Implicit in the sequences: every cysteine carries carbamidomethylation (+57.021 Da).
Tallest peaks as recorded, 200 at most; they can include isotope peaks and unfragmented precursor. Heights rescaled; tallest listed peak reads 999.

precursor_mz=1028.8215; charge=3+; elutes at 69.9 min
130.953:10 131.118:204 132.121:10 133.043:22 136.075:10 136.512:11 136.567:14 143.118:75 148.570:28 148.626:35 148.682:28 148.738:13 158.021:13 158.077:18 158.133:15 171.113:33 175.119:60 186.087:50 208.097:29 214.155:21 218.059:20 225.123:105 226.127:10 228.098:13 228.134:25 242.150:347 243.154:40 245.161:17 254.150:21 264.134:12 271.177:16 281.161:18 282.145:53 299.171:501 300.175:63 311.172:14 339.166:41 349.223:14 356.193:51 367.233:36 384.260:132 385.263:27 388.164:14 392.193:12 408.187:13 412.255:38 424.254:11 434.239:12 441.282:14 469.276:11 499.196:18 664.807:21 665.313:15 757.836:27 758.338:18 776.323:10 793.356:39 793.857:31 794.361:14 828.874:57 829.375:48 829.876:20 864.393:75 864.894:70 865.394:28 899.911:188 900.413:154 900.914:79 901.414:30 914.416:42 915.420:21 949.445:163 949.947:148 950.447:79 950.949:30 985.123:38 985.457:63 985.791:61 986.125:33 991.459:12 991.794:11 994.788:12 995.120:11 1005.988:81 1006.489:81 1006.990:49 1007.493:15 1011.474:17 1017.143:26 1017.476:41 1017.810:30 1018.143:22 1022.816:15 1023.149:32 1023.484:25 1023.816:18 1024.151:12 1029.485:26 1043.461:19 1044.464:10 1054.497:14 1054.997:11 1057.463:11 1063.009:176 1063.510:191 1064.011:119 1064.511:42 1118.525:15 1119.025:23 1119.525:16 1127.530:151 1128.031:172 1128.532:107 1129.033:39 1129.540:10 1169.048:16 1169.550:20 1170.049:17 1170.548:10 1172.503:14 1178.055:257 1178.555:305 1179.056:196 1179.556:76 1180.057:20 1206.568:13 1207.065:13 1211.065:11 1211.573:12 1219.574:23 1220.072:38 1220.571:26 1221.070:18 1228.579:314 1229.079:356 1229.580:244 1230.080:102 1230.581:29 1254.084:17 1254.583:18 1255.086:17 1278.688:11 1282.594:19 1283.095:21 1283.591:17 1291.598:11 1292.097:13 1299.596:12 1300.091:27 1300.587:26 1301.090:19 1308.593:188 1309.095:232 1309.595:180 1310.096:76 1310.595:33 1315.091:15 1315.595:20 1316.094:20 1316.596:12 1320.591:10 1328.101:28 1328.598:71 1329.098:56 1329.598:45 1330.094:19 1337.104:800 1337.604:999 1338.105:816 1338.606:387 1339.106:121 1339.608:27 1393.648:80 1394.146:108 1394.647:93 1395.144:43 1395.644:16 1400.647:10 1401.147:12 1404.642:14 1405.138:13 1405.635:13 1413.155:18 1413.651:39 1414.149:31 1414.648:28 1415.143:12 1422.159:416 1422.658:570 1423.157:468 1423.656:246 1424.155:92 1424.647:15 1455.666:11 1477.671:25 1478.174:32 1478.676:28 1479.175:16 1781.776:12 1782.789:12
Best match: LQGIGCTTENLVAAAAGEREEWTSMYAR
Conf.: secure
Modifications: only the fixed ones | Calculated mass: 3083.4441 Da | Intensity explained: 87% | Bond coverage: 20 of 27 | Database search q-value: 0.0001 | Protein match: Rubrerythrin family protein (GQ588_04790, A0A857DHP0) | Location: 64-91 | Observed mass: 3083.443 Da
Identified fragments: 133.043 [Imm-C(cam)]; 136.075 [Imm-Y]; 143.118 [int GI-28]; 171.113 [int GI]; 175.119 [y1]; 186.087 [int QG]; 214.155 [a2]; 218.059 [int GC]; 225.123 [b2-17]; 226.127 [b2-17 iso1]; 228.134 [int NL]; 242.150 [b2]; 243.154 [b2 iso1]; 271.177 [a3]; 281.161 [b3-18]; 282.145 [b3-17]; 299.171 [b3]; 300.175 [b3 iso1]; 356.193 [int QGIG]; 384.260 [a4]; 385.263 [a4 iso1]; 388.164 [int GIGC]; 392.193 [y3-17]; 412.255 [b4]; 441.282 [a5]; 469.276 [b5]; 664.807 [y10^2]; 665.313 [y10^2 iso1]; 757.836 [y12^2]; 758.338 [y12^2 iso1]; 793.356 [y13^2]; 793.857 [y13^2 iso1]; 794.361 [y13^2 iso2]; 828.874 [y14^2]; 829.375 [y14^2 iso1]; 829.876 [y14^2 iso2]; 864.393 [y15^2]; 864.894 [y15^2 iso1]; 865.394 [y15^2 iso2]; 899.911 [y16^2]; 900.413 [y16^2 iso1]; 900.914 [y16^2 iso2]; 901.414 [y16^2 iso3]; 914.416 [y7]; 915.420 [y7 iso1]; 949.445 [y17^2]; 949.947 [y17^2 iso1]; 950.447 [y17^2 iso2]; 950.949 [y17^2 iso3]; 1005.988 [y18^2]; 1006.489 [y18^2 iso1]; 1006.990 [y18^2 iso2]; 1007.493 [y18^2 iso3]; 1022.816 [precursor-18^3]; 1023.149 [precursor-17^3]; 1023.484 [precursor-17^3 iso1]; 1023.816 [precursor-17^3 iso2]; 1024.151 [precursor-17^3 iso3]; 1043.461 [y8]; 1044.464 [y8 iso1]; 1054.497 [y19-17^2]; 1054.997 [y19-17^2 iso1]; 1057.463 [b10-17]; 1063.009 [y19^2]; 1063.510 [y19^2 iso1]; 1064.011 [y19^2 iso2]; 1064.511 [y19^2 iso3]; 1118.525 [y20-18^2]; 1119.025 [y20-17^2]; 1119.525 [y20-17^2 iso1]; 1127.530 [y20^2]; 1128.031 [y20^2 iso1]; 1128.532 [y20^2 iso2]; 1129.033 [y20^2 iso3]; 1169.048 [y21-18^2]; 1169.550 [y21-18^2 iso1]; 1170.049 [y21-18^2 iso2]; 1170.548 [y21-18^2 iso3]; 1172.503 [y9]; 1178.055 [y21^2]; 1178.555 [y21^2 iso1]; 1179.056 [y21^2 iso2]; 1179.556 [y21^2 iso3]; 1219.574 [y22-18^2]; 1220.072 [y22-17^2]; 1220.571 [y22-17^2 iso1]; 1221.070 [y22-17^2 iso2]; 1228.579 [y22^2]; 1229.079 [y22^2 iso1]; 1229.580 [y22^2 iso2]; 1230.080 [y22^2 iso3]; 1299.596 [y23-18^2]; 1300.091 [y23-17^2]; 1300.587 [y23-17^2 iso1]; 1301.090 [y23-17^2 iso2]; 1308.593 [y23^2]; 1309.095 [y23^2 iso1]; 1309.595 [y23^2 iso2]; 1310.096 [y23^2 iso3]; 1328.101 [y24-18^2]; 1328.598 [y10]; 1329.598 [y10 iso1]; 1337.104 [y24^2]; 1337.604 [y24^2 iso1]; 1338.105 [y24^2 iso2]; 1338.606 [y24^2 iso3]; 1393.648 [y25^2]; 1394.146 [y25^2 iso1]; 1394.647 [y25^2 iso2]; 1395.144 [y25^2 iso3]; 1413.155 [y26-18^2]; 1413.651 [y26-17^2]; 1414.149 [y26-17^2 iso1]; 1414.648 [y26-17^2 iso2]; 1415.143 [y26-17^2 iso3]; 1422.159 [y26^2]; 1422.658 [y26^2 iso1]; 1423.157 [y26^2 iso2]; 1423.656 [y26^2 iso3]; 1455.666 [b27^2]; 1477.671 [y27-17^2]; 1478.174 [y27-17^2 iso1]; 1478.676 [y27-17^2 iso2]; 1479.175 [y27-17^2 iso3]; 1781.776 [y16-17]; 1782.789 [y16-17 iso1]

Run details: Species sampled: Dehalobacter restrictus. Enzyme: trypsin. Precursors were fragmented using HCD; instrument: Orbitrap Exploris 480.